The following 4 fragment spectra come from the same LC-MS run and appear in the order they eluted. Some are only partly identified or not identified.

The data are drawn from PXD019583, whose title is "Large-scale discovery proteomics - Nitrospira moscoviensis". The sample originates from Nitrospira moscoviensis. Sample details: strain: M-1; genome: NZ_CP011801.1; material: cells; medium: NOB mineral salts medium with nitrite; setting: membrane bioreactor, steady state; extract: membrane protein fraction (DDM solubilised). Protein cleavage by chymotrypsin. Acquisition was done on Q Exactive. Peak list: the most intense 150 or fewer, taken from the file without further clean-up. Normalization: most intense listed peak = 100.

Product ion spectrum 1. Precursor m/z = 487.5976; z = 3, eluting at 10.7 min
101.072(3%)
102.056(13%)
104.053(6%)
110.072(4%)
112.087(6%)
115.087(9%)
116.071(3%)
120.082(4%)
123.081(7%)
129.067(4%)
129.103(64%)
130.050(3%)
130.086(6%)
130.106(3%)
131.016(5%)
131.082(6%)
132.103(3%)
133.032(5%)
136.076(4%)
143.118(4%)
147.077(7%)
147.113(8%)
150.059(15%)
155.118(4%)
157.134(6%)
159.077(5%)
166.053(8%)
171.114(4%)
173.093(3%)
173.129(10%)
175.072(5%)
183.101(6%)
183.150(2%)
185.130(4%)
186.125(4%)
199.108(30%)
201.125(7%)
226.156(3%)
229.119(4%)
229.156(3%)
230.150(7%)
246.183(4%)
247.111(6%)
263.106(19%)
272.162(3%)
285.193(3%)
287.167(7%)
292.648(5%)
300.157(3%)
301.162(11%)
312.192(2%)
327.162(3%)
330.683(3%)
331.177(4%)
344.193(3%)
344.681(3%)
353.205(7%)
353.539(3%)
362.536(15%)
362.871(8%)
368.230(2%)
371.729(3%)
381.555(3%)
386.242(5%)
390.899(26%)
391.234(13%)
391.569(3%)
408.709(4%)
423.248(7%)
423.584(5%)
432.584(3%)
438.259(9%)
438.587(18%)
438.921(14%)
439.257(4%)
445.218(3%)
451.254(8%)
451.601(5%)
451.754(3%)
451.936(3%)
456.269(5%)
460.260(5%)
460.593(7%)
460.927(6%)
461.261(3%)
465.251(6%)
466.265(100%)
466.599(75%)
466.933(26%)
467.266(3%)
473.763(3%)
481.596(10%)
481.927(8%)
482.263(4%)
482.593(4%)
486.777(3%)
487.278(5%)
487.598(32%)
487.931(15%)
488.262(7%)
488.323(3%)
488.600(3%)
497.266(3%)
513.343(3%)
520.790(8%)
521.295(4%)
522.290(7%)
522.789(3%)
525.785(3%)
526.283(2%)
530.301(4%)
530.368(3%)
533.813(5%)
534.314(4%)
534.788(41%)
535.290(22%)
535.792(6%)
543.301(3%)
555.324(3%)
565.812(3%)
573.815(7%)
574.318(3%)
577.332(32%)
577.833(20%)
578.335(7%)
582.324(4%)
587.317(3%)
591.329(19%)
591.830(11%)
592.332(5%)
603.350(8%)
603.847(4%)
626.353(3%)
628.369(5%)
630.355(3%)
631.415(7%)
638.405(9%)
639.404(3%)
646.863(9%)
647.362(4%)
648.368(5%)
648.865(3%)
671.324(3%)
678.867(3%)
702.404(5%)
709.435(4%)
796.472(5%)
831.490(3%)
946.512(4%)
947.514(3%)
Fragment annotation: y1 +M[Oxidation] = 166.053, y2 +P = 263.106, y6 = 702.404, y10 2+ = 565.812, b2 +SS = 175.072, b3 +R = 331.177, b4 +N = 445.218, b5 2+ +R = 301.162, b6 2+ +S = 344.681, b8 2+ +AG = 408.709, b9 2+ +I = 465.251, b10 2+ +R = 543.301, b12 2+ +IP = 648.368, y1-CH4SO = 102.056, y2-CH4SO = 199.108, y3-CH4SO = 312.192, y6-CH4SO = 638.405, y7-CH4SO = 709.435, y8-CH4SO = 796.472, y10-CH4SO 2+ = 533.813, y12-NH3 2+ = 678.867, b5-NH3 2+ = 292.648, b6-NH3 = 671.324, b10-NH3 2+ = 534.788, b11-NH3 2+ = 591.329, a2 = 147.077, p-CH4SO 3+ = 466.265, p-H2O 3+ = 481.596, p 3+ = 487.598, M immonium = 104.053, R-NH3 immonium = 112.087, p-CH4SO 3+ isotope = 466.599, p-CH4SO 3+ 2nd isotope = 466.933, p-CH4SO 3+ 3rd isotope = 467.266, p-H2O 3+ isotope = 481.927, p-H2O 3+ 2nd isotope = 482.263, p-H2O 3+ 3rd isotope = 482.593, p 3+ isotope = 487.931, p 3+ 2nd isotope = 488.262, p 3+ 3rd isotope = 488.600, y10-CH4SO 2+ isotope = 534.314, b10-NH3 2+ isotope = 535.290, b10-NH3 2+ 2nd isotope = 535.792, b11-NH3 2+ isotope = 591.830, b11-NH3 2+ 2nd isotope = 592.332, y6-CH4SO isotope = 639.404, b12 2+ isotope = 648.865
First choice: SSRNRSAGIRIPM[Oxidation]
Confidence in the match: 99%

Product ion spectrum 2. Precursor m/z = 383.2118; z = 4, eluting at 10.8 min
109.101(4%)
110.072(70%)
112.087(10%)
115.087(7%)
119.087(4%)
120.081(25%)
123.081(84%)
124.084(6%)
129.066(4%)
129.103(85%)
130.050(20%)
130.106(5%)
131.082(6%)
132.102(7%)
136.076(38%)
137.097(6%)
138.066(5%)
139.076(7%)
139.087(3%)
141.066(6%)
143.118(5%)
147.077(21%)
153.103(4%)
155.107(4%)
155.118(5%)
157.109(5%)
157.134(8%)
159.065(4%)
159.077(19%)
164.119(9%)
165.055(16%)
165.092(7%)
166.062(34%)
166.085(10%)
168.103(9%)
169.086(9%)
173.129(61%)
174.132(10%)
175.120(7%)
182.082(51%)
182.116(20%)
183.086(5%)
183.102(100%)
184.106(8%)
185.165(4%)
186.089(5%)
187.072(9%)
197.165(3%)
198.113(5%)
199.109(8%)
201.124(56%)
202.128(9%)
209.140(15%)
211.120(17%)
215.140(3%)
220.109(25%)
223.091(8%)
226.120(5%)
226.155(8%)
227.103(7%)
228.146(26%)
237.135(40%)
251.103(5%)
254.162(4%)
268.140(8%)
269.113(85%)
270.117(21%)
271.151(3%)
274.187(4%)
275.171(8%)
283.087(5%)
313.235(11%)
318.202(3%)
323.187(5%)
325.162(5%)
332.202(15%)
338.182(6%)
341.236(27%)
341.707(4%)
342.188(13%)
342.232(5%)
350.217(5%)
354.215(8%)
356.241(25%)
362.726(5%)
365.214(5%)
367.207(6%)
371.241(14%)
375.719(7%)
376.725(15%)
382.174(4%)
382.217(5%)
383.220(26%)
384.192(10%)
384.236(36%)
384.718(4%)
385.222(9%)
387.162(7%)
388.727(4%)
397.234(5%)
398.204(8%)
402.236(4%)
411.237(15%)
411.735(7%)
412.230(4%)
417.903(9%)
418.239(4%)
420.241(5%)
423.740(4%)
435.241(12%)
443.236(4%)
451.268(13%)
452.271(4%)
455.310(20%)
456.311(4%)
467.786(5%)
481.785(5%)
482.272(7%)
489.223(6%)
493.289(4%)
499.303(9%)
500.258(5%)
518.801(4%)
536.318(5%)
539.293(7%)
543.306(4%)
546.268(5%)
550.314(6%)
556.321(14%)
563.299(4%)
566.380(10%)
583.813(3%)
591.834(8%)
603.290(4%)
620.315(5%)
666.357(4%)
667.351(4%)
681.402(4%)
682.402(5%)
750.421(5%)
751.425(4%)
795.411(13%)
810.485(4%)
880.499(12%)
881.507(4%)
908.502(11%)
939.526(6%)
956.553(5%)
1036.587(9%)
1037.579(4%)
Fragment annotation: y1 +L = 132.102, y3 +RM[Oxidation] = 435.241, y4 +Q = 563.299, y5 +G = 620.315, b2 +AR = 228.146, b5 +IPK = 566.380, b6 +D = 681.402, b7 2+ +A = 376.725, b8 2+ +S = 420.241, b10 3+ +AG = 323.187, b12 3+ +QR = 417.903, y2-CH4SO = 215.140, y3-CH4SO = 371.241, y4-CH4SO = 499.303, y4-NH3 = 546.268, y5-CH4SO = 556.321, y5-NH3 = 603.290, b2-NH3 = 211.120, b6-H2O 2+ = 332.202, b8-H2O 2+ = 411.237, b11-H2O 2+ = 539.293, a3 = 313.235, R-NH3 immonium = 112.087, b8-H2O 2+ isotope = 411.735, b12 3+ isotope = 418.239
First choice: ARIPKDASAGQRM[Oxidation]L
Confidence in the match: 90%

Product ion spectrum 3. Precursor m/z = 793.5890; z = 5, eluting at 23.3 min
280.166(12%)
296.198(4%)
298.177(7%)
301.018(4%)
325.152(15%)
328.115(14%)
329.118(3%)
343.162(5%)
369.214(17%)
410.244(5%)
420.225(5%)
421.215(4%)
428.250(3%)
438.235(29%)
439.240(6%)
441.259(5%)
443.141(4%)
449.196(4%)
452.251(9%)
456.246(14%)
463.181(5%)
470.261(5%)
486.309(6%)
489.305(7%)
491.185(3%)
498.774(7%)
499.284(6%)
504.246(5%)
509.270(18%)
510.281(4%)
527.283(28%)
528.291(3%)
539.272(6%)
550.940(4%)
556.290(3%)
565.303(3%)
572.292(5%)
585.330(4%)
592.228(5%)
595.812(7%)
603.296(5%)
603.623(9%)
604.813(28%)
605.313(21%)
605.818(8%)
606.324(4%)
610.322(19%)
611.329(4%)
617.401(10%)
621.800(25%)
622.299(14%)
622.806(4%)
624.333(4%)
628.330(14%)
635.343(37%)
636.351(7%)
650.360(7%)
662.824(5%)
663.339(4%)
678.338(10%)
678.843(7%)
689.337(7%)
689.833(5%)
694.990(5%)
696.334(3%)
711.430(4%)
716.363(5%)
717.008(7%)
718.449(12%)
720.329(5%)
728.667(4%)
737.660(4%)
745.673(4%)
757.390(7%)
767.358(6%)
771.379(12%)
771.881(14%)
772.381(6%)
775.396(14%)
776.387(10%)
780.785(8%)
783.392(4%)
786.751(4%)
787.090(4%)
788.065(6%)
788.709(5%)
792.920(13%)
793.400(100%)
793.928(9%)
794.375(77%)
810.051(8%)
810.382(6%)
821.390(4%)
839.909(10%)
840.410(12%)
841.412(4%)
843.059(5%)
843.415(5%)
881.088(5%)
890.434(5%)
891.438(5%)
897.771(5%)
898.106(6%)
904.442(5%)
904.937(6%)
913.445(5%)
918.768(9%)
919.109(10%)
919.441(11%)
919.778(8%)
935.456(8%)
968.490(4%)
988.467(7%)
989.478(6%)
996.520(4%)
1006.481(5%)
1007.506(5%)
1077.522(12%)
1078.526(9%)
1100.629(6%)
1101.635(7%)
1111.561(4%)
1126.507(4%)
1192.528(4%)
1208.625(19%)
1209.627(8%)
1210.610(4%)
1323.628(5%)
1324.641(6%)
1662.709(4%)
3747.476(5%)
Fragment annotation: y5 = 489.305, y6 +K = 617.401, y7 +T = 718.449, y8 2+ +Y = 441.259, y9 2+ +D = 498.774, y10 +D = 1111.561, y10 2+ = 556.290, y11 +P = 1208.625, y11 2+ = 604.813, y12 +D = 1323.628, b12 2+ = 621.800, b13 2+ +L = 678.338, b14 2+ +W = 771.379, b15 2+ +H = 839.909, b16 2+ +E = 904.442, b16 3+ = 603.296, b18 3+ +M[Oxidation]Q = 694.990, b24 3+ = 918.768, y11-H2O 2+ = 595.812, int DPD = 328.115, int NDL = 343.162, int DPDD = 443.141, int PDDYT = 592.228, int DPD isotope = 329.118, y11 2+ isotope = 605.313, y11 2+ 2nd isotope = 605.818, y11 2+ 3rd isotope = 606.324, b12 2+ isotope = 622.299, b12 2+ 2nd isotope = 622.806, b13 2+ isotope = 678.843, b14 2+ isotope = 771.881, b14 2+ 2nd isotope = 772.381, b15 2+ isotope = 840.410, b16 2+ isotope = 904.937, b24 3+ isotope = 919.109, b24 3+ 2nd isotope = 919.441, b24 3+ 3rd isotope = 919.778, y11 isotope = 1209.627, y12 isotope = 1324.641
First choice: AGVGERTREGNDLWHEM[Oxidation]QESKVIDPDDYTKSKAAL selected as M+2
Confidence in the match: 90%

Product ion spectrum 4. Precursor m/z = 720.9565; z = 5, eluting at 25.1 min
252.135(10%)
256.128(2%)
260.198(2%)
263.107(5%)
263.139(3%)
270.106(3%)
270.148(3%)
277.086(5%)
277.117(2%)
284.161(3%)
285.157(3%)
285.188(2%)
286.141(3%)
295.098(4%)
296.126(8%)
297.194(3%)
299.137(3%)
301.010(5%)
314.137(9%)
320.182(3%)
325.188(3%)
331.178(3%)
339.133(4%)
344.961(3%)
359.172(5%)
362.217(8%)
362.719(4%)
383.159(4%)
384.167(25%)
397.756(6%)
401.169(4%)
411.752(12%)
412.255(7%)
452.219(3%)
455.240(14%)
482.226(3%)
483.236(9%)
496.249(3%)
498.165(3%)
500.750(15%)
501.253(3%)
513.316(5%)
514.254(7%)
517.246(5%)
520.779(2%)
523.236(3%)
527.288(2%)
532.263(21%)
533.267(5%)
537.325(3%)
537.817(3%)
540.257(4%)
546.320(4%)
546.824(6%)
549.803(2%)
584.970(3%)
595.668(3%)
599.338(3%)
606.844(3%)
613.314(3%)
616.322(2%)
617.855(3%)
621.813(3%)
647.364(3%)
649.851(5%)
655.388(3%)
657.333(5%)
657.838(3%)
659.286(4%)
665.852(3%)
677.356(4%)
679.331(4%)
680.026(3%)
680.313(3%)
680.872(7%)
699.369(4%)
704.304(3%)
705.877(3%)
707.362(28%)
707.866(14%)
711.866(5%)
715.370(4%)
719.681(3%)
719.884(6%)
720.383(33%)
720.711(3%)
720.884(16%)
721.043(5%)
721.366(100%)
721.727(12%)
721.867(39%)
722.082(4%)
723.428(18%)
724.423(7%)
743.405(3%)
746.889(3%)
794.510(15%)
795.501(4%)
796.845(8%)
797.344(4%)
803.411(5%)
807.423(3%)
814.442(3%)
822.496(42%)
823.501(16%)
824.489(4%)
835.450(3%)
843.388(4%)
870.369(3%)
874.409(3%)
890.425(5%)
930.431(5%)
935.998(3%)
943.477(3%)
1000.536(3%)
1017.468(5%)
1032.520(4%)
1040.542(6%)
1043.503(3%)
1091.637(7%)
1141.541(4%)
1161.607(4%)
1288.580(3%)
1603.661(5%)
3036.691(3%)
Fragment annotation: y3 +TSL = 320.182, y5 +PD = 532.263, y6 +F = 679.331, y8 +PN = 890.425, b8 = 723.428, b8 2+ = 362.217, b9 +V = 822.496, b9 2+ = 411.752, b12 +PTA = 1091.637, b12 2+ = 546.320, b15 2+ +PDG = 680.872, y5-H2O = 514.254, int VSP = 284.161, int PDT-H2O = 296.126, int SPN = 299.137, int PDT = 314.137, int PGAV = 325.188, int PNF = 359.172, int PDTS = 401.169, int PTAPD = 482.226, b8 2+ isotope = 362.719, b9 2+ isotope = 412.255, y5 isotope = 533.267, b12 2+ isotope = 546.824, b9 isotope = 823.501
First choice: AKRAAPGAVPTAPDGM[Oxidation]NASGSEGREAGVSPNFPDTSL selected as M+2
Confidence in the match: 55%